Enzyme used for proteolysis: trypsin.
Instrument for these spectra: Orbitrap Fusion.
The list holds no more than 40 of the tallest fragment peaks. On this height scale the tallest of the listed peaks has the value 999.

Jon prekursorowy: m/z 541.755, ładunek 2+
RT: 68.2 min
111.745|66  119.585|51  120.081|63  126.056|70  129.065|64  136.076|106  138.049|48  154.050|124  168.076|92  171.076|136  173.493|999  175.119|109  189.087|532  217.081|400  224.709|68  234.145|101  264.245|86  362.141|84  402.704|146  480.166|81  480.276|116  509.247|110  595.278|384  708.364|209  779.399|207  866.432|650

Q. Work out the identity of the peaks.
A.
a2 189.087
b2 217.081
y2 234.145
int LSC(cm) 362.141
y5 595.278
y6 708.364
y7 779.399
y8 866.432

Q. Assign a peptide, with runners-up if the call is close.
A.
1) SESALSC(cm)LSK (confidence 99%)

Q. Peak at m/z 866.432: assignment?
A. m/z 866.432 is due to y8, that is, the last 8 residues (SALSCLSK), charge 1+.